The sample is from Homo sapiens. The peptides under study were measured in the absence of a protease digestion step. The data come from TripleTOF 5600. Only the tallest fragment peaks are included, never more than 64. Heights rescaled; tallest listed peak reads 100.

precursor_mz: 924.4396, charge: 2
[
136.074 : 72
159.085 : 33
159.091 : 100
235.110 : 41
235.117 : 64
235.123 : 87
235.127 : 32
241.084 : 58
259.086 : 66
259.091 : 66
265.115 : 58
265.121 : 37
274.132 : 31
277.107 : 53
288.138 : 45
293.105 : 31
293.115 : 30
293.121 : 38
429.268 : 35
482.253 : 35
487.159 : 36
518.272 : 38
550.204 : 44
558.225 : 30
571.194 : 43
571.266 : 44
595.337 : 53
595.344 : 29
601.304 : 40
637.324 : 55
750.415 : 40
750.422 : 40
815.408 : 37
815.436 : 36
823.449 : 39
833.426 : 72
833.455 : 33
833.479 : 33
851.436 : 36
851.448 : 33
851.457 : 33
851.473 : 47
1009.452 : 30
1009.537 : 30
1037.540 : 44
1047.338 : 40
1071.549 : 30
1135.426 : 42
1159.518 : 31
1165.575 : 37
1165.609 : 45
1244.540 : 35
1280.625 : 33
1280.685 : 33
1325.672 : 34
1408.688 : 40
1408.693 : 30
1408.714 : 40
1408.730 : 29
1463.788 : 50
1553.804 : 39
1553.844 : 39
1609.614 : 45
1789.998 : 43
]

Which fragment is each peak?
136.074 (imm(Y)); 159.091 (imm(W)); 235.117 (b2); 259.091 (y2-H2O); 277.107 (y2); 429.268 (internal TLTL); 518.272 (b5-H2O); 550.204 (y4-H2O); 637.324 (b6); 750.415 (b7); 833.455 (b8-H2O); 851.457 (b8); 1037.540 (b9); 1165.609 (b10); 1280.625 (b11); 1408.688 (b12)

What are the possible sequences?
{"HPSTLTLTWQDQYEE": 0.90}

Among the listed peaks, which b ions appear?
b2, b6, b7, b8, b9, b10, b11 and b12.

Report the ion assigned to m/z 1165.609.
m/z: 1165.609 | Ion: b10 | Description: the first 10 residues (HPSTLTLTWQ), charge 1+